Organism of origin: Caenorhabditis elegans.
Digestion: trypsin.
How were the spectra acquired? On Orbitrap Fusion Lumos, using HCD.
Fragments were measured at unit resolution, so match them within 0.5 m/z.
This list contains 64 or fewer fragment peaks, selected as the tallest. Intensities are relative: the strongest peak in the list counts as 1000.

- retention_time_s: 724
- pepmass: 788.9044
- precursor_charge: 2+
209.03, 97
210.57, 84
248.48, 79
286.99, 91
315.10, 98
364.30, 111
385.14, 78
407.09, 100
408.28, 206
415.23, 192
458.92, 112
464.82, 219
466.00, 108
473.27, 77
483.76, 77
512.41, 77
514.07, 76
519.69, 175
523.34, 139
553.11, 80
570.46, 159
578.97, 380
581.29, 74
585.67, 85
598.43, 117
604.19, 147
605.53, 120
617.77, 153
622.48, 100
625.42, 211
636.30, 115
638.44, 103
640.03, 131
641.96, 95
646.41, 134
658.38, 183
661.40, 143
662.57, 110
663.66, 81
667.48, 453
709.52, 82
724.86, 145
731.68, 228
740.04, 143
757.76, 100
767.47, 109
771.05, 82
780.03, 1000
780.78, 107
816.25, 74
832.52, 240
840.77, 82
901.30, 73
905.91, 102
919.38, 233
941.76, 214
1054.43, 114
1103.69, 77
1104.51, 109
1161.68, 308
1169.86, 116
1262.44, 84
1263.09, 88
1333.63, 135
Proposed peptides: {"DKATGGKSPVIDC[Carbamidomethyl]TK": 0.99}
Modified residues: carbamidomethylation on C13
Chemical formula: C65H113N19O24S
Calculated mass: 1575.7927 Da
Protein match: Large ribosomal subunit protein uL15 (rpl-27a, Q9BKU5)
Taxon: Caenorhabditis elegans
Residues the ladder does not order: A3-T4, G6-K7, P9-V10, C13-K15
What each peak is: 408.28 is y3, 473.27 is b5, 512.41 is b6-H2O, 523.34 is y4, 553.11 is y10++, 581.29 is y11++, 636.30 is y5, 658.38 is b7, 667.48 is y13++, 731.68 is y14++, 780.03 is precursor-H2O++, 832.52 is y7, 1104.51 is y10, 1161.68 is y11, 1333.63 is y13